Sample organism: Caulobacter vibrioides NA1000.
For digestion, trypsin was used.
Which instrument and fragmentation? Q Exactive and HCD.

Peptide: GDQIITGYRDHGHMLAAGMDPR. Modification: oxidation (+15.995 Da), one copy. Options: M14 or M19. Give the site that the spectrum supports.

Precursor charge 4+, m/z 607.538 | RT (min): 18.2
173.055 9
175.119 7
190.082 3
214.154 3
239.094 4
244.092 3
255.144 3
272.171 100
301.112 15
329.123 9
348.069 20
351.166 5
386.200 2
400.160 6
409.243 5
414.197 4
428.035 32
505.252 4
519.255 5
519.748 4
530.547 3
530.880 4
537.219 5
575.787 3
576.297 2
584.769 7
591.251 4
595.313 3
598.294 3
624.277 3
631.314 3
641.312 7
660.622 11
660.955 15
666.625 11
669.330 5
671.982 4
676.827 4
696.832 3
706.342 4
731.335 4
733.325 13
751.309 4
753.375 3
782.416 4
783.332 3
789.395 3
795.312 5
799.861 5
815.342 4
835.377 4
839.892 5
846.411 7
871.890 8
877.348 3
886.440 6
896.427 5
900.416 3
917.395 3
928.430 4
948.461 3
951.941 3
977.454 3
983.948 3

When tested against y5 at 591.251, y7 at 733.325 and y8 at 846.411, the placement at M19 holds and the placement at M14 does not. M19 is the site: GDQIITGYRDHGHMLAAGM(ox)DPR.

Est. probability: 0.99
Assigned peaks: 173.055 (b2), 175.119 (y1), 255.144 (y2-NH3), 272.171 (y2), 301.112 (b3), 386.200 (a4), 414.197 (b4), 591.251 (y5), 598.294 (y6-CH4SO), 669.330 (y7-CH4SO), 671.982 (y18+++), 733.325 (y7), 782.416 (y8-CH4SO), 839.892 (y15-CH4SO++), 846.411 (y8), 871.890 (y15++), 900.416 (y16++), 977.454 (y9)